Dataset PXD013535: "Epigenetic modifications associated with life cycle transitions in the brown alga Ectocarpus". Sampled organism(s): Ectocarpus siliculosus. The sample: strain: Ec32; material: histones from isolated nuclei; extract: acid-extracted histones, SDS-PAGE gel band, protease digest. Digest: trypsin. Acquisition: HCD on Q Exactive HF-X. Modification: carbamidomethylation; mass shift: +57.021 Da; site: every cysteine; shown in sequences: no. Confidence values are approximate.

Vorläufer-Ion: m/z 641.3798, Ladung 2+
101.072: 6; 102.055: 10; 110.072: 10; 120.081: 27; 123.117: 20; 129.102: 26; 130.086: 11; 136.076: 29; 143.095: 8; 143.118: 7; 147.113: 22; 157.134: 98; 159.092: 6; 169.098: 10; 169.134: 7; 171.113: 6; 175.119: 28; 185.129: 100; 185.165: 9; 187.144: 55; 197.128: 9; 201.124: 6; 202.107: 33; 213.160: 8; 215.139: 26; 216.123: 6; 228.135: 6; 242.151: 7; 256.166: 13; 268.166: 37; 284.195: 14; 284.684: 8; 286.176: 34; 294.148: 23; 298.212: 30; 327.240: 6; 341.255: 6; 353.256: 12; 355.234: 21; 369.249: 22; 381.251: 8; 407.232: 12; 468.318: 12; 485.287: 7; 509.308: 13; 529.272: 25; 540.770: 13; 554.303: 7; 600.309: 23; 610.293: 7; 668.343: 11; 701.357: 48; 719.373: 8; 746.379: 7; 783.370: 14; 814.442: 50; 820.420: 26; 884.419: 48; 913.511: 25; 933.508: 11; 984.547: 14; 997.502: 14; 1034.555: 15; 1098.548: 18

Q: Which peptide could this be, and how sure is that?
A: LALAVLTAPAADR, near certain

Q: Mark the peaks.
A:
175.119: y1
529.272: y5
600.309: y6
701.357: y7
814.442: y8
913.511: y9
984.547: y10
185.129: b2
298.212: b3
369.249: b4
468.318: b5
157.134: a2
341.255: a4
256.166: internal ALA
284.195: internal LAV
355.234: internal ALAV
Probably co-isolated: ALTLTDNFLM[+15.9949]K/2 at m/z 641.84, with y1 147.113, b3 286.176, y2 294.148, y3 407.232, y4 554.303, y5 668.343, y6 783.370, y7 884.419, y8 997.502, y9 1098.548